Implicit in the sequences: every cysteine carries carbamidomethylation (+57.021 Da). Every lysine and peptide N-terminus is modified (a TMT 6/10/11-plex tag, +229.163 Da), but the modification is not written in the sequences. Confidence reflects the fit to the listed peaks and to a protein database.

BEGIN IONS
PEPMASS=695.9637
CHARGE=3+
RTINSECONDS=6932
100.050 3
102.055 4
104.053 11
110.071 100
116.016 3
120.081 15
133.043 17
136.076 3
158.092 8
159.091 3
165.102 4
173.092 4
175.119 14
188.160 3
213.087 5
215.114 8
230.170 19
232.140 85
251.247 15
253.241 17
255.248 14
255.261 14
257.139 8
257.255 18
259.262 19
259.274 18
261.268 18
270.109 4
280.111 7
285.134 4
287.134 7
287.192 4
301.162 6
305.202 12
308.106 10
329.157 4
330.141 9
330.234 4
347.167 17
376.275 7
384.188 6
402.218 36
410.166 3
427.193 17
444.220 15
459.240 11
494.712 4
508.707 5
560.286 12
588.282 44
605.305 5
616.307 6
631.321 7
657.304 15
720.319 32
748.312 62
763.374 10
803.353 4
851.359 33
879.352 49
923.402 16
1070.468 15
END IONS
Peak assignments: 175.119 is y1 +R; 232.140 is y2 +G; 347.167 is y3 +N(+0.98); 444.220 is y4 +P; 616.307 is y6 +AT; 763.374 is y7 +F; 923.402 is y8 +C; 1070.468 is y9 +F; 287.192 is b1 +G; 402.218 is b2 +N(+0.98); 459.240 is b3 +G; 588.282 is b4 +E; 748.312 is b5 +C; 879.352 is b6 +M; 508.707 is b7++ +H; 158.092 is y1-NH3; 215.114 is y2-NH3; 329.157 is y3-H2O; 330.141 is y3-NH3; 427.193 is y4-NH3; 560.286 is a4; 720.319 is a5; 851.359 is a6; 173.092 is internal-AT; 213.087 is internal-PN(+0.98); 257.139 is internal-HF-CO; 270.109 is internal-PN(+0.98)G; 280.111 is internal-FC-CO; 285.134 is internal-HF; 308.106 is internal-FC; 102.055 is Imm-E; 104.053 is Imm-M; 110.071 is Imm-H; 120.081 is Imm-F; 133.043 is Imm-C(cam); 230.170 is cleaved tag
Candidate: GN(+0.98)GECMHFCFATPN(+0.98)GR - secure
Explained intensity: 76%
Backbone bonds with an ion: 14 of 15
Organism: Mytilus galloprovincialis
Observed mass: 2084.869 Da

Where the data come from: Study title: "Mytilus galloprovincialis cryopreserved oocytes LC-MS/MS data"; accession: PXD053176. The sample was taken from Mytilus galloprovincialis. Experimental condition: material: oocytes; multiplexed conditions: seawater control, DMSO 1.5 M, ethylene glycol 1.5 M, each cryoprotectant with flash freezing or monitored slow freezing; fraction: 3. The digestion used trypsin. What were the spectra measured on? LTQ Orbitrap Elite.